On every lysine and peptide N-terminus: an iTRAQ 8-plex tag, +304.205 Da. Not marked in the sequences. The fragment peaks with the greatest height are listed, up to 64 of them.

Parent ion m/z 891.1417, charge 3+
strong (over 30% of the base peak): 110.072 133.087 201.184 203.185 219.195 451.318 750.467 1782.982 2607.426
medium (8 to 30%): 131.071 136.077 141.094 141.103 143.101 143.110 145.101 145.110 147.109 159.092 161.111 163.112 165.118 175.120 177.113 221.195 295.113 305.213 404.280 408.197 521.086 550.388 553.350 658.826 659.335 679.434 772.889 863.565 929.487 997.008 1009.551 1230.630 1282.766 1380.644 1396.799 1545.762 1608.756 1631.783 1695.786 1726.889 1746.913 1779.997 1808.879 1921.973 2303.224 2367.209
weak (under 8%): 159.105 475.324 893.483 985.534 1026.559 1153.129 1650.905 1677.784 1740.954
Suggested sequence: SM(+15.99)DNNRNLDLDSIIAEVK
Chance of being right: 99%
Chemical formula: C98[13C]14H191N31[15N]2O39S
Theoretical neutral mass: 2670.4108 Da
Precursor error: -2.8 ppm
Bonds covered: 9 of 17
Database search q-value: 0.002
Observed mass: 2670.403 Da
Order taken from the database: S1-D3, N4-D9, L10-D11
Peak labels: cleaved tag at 305.213 | y1 at 451.318 | y2 at 550.388 | y3 at 679.434 | y4 at 750.467 | y5 at 863.565 | b15 2+ at 997.008 | y15 2+ at 1009.551 | b9 at 1380.644 | b11 at 1608.756 | b12-H2O at 1677.784 | b12 at 1695.786 | b13 at 1808.879 | b14 at 1921.973

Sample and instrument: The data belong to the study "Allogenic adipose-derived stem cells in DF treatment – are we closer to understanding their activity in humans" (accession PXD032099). The sample originates from Homo sapiens. The protease here was trypsin. Instrument = Q Exactive. The software merged each recognised isotope cluster into one peak at charge 1.